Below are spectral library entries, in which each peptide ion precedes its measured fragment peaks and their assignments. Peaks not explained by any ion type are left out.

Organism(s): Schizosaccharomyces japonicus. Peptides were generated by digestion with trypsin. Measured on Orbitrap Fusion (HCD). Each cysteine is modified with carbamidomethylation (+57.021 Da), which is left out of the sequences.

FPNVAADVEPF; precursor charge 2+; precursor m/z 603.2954
mz 120.080 intens 5 = F immonium
mz 166.086 intens 6 = y1
mz 212.102 intens 6 = internal-PN
mz 263.139 intens 100 = y2
mz 311.171 intens 11 = internal-PNV
mz 382.208 intens 9 = internal-PNVA
mz 430.243 intens 6 = a4
mz 458.238 intens 5 = b4
mz 568.276 intens 6 = internal-PNVAAD
mz 600.319 intens 9 = b6
mz 715.343 intens 24 = b7
mz 797.381 intens 6 = b8-NH3
mz 814.402 intens 10 = b8
mz 943.451 intens 13 = b9
How sure: 0.99

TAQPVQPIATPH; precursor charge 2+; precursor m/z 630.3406
mz 101.070 intens 22 = Q immonium
mz 145.096 intens 7 = a2
mz 156.076 intens 4 = y1
mz 169.133 intens 5 = internal-PV-CO
mz 173.092 intens 11 = b2
mz 197.126 intens 4 = internal-PV
mz 228.133 intens 3 = internal-VQ
mz 235.119 intens 3 = y2-H2O
mz 253.129 intens 21 = y2
mz 301.151 intens 10 = b3
mz 325.186 intens 23 = internal-QPV
mz 354.178 intens 4 = y3
mz 373.202 intens 5 = y7-H2O(2+)
mz 383.229 intens 8 = internal-PIAT
mz 425.217 intens 6 = y4
mz 480.267 intens 19 = y9(2+)
mz 497.273 intens 7 = b5
mz 535.294 intens 21 = y10-H2O(2+)
mz 544.299 intens 6 = y10(2+)
mz 606.361 intens 7 = internal-PVQPIA
mz 617.340 intens 5 = y6-H2O
mz 625.327 intens 7 = b6
mz 635.350 intens 66 = y6
mz 745.395 intens 7 = y7-H2O
mz 746.384 intens 16 = y7-NH3
mz 763.402 intens 7 = y7
mz 862.484 intens 5 = y8
mz 941.524 intens 6 = y9-H2O
mz 959.529 intens 100 = y9
How sure: 0.99